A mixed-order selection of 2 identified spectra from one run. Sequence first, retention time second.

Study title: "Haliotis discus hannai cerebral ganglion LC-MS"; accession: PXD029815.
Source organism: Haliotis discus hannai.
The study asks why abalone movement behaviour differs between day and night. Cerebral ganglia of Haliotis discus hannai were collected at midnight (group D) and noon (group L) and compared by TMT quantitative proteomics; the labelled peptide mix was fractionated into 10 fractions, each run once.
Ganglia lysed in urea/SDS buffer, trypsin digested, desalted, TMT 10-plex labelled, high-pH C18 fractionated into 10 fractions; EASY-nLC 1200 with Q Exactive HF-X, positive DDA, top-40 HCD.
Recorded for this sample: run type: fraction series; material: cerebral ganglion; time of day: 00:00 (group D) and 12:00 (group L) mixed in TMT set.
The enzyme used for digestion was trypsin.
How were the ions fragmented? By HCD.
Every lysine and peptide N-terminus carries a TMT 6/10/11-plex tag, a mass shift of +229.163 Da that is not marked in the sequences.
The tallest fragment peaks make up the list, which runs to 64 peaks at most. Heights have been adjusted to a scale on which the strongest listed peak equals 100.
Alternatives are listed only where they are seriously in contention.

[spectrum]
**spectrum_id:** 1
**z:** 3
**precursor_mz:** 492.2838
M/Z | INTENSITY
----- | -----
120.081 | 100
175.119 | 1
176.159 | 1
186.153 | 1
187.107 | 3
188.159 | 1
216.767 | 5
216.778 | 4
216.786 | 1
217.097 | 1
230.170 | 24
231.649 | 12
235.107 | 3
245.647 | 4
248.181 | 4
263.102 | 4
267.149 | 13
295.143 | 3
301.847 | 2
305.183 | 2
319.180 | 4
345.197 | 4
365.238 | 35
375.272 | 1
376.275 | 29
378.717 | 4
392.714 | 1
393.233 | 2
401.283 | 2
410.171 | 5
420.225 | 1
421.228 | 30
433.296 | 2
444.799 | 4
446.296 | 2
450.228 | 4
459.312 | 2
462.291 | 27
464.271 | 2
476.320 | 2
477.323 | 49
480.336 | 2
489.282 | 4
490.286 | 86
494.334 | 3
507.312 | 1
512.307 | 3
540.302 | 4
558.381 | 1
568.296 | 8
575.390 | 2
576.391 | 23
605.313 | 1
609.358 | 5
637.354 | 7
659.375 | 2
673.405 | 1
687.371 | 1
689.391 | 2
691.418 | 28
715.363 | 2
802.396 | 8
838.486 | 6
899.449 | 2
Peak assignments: 376.275 is y1, 477.323 is y2, 576.391 is y3, 691.418 is y4, 838.486 is y5, 490.286 is b2, 637.354 is b3, 899.449 is b5, 459.312 is y2-18, 558.381 is y3-18, 673.405 is y4-18, 462.291 is a2, 609.358 is a3, 235.107 is FD-28 internal, 263.102 is FD internal, 267.149 is FF-28 internal, 295.143 is FF internal, 410.171 is FFD internal, 120.081 is imm(F), 230.170 is whole tag
Putative peptide: PYFFDVTK (99%)
Recorded at 57.3 min

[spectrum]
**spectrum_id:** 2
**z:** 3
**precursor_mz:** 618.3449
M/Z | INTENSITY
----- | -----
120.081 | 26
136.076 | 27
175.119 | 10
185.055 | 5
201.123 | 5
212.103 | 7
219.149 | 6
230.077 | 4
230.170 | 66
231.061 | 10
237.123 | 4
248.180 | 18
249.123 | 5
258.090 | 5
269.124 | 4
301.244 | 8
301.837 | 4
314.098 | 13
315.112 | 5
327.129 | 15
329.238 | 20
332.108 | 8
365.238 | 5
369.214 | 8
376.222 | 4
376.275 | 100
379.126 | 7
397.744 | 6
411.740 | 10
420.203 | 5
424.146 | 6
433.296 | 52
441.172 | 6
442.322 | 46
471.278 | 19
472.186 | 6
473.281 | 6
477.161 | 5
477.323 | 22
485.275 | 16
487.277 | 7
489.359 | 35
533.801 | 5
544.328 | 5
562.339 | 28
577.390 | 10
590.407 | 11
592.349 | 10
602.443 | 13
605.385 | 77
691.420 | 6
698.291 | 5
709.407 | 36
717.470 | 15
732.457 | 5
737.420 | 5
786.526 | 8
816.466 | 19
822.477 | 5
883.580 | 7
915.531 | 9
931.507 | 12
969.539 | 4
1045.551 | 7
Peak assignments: 376.275 is y1, 433.296 is y2, 562.339 is y3, 709.407 is y4, 329.238 is b1, 442.322 is b2, 605.385 is b3, 931.507 is b6, 1045.551 is b7, 544.328 is y3-18, 301.244 is a1, 577.390 is a3, 212.103 is PN internal, 230.077 is ND internal, 327.129 is PND internal, 441.172 is PNDN internal, 120.081 is imm(F), 136.076 is imm(Y), 230.170 is whole tag
Putative peptide: VLYPNDNVFEGK (99%)
Recorded at 64.8 min